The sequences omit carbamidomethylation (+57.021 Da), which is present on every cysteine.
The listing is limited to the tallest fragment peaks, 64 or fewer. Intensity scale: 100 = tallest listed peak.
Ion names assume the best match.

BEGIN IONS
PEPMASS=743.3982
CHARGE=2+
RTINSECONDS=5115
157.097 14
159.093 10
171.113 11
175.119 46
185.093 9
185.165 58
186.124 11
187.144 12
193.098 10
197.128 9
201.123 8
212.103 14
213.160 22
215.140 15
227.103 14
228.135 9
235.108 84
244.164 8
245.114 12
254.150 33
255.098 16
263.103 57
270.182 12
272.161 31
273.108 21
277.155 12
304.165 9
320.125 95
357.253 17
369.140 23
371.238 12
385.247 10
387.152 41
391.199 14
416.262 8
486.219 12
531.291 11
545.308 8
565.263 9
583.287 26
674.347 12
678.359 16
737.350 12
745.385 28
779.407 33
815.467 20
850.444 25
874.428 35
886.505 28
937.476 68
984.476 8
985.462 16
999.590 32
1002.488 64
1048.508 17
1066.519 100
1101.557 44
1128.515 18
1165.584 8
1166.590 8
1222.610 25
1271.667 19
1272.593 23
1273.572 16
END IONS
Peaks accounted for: y1 (175.119) | a2 (187.144) | b2-H2O (197.128) | b2 (215.140) | a3 (244.164) | b3-H2O (254.150) | GLV internal (270.182) | b3 (272.161) | a4 (357.253) | b4 (385.247) | EEAG internal (387.152) | y4 (416.262) | y5 (545.308) | y6 (674.347) | y7 (745.385) | y8 (874.428) | y9-H2O (984.476) | y9-NH3 (985.462) | y9 (1002.488) | y10 (1101.557) | y12 (1271.667)
Proposed sequence: ITGLVQEAEEAGIR
Estimated probability: 99%
Other contenders: nothing close
Precursor error: -1.1 ppm | Intensity explained: 31% | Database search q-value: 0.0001 | Observed mass: 1484.782 Da
Likely co-fragmented peptide: DFGVESATFQVER (2+, m/z 742.86): b2 (263.103) | y2 (304.165) | b3 (320.125) | y4 (531.291) | y5 (678.359) | y6 (779.407) | y7 (850.444) | y8 (937.476) | y9 (1066.519) | y10 (1165.584) | y11 (1222.610)

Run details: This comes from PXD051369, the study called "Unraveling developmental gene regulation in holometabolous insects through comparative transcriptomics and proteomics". Organism(s): Bombyx mori. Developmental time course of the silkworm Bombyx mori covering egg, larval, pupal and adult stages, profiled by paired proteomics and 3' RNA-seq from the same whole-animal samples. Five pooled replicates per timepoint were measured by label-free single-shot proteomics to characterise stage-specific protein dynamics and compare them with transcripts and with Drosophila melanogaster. The sample: material: whole animal; time: egg, freshly laid (white); stage: egg. Protein digestion was performed with trypsin. Data were collected with HCD fragmentation on Orbitrap Exploris 480.